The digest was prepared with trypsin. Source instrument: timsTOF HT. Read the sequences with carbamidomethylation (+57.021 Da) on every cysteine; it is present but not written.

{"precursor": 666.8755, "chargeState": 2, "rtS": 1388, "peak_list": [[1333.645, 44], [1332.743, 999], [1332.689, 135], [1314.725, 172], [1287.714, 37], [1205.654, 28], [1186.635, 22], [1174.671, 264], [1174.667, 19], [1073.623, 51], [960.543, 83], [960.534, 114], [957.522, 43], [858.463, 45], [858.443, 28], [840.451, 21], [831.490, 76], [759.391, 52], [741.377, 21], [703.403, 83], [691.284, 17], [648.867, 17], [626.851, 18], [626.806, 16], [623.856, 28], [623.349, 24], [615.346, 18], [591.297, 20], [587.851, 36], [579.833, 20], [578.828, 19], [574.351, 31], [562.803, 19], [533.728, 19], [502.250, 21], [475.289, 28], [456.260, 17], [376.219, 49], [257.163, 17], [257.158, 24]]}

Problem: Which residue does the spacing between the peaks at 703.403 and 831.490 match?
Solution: Between the peaks lies a gap of 128.087, matching lysine (K), for which the residue mass is 128.095.

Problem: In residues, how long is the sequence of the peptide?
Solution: Peptide length = 12 residues.

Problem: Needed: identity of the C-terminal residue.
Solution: Lysine, symbol K.

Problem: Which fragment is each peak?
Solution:
257.163: y2-H2O
376.219: y3
475.289: y4
502.250: b5
574.351: y5
578.828: y10-H2O 2+
623.349: y11 2+
703.403: y6
741.377: b7-H2O
759.391: b7
831.490: y7
840.451: b8-H2O
858.463: b8
957.522: b9
960.534: y8
1073.623: y9
1174.667: y10
1186.635: b11
1332.743: p

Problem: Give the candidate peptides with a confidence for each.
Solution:
1. SATLEKEVVTQK 0.99

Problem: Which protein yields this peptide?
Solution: Alpha-2-macroglobulin domain-containing protein (D1632_08670, A0A3M7LAV8), residues 1232 to 1243 (shared; other genes: 1).

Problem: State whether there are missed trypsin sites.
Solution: Cleavage was missed after K6, for a total of 1.

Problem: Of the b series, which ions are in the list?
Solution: b5, b7, b8, b9 and b11.

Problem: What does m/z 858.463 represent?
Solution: Peak m/z 858.463 -> b8: the first 8 residues (SATLEKEV), charge 1+.